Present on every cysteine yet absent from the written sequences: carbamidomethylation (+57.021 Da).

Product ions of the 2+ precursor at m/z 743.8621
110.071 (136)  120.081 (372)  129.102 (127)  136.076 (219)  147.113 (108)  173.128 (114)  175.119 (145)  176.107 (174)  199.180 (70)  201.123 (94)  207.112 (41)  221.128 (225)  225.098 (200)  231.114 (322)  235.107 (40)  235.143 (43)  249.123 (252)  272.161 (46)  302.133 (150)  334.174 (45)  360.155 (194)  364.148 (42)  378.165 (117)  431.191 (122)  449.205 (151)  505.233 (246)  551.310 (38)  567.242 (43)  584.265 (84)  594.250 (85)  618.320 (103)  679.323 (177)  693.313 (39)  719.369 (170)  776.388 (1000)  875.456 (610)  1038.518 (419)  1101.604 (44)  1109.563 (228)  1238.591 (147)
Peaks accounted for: y1 175.119 | y5 505.233 | y6 618.320 | y7 719.369 | y8 776.388 | y9 875.456 | y10 1038.518 | y11 1109.563 | y12 1238.591 | b2 249.123 | b3 378.165 | b4 449.205 | b2-H2O 231.114 | b3-H2O 360.155 | b4-H2O 431.191 | b5-H2O 594.250 | b6-H2O 693.313 | a2 221.128 | internal AY-CO 207.112 | internal AY 235.107 | internal GTL 272.161 | internal TEA 302.133 | internal AYV 334.174 | internal EAY 364.148 | Imm-F 120.081 | Imm-Y 136.076
Assignment: FTEAYVGTLGGSER
Estimated confidence: very high, 99%
PTMs: none
Molecular formula: C65H99N17O23
Calculated monoisotopic mass: 1485.7100 Da
Precursor mass error: -0.2 ppm
Bonds covered: 9 of 13
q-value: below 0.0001
Source protein: JmjC domain-containing protein (TRIADDRAFT_57499, B3RZL4)

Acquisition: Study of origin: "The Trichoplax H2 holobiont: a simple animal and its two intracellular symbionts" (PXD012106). Sample species: Trichoplax sp. H2. Digestion was done with trypsin. Run on Q Exactive, fragmented with HCD.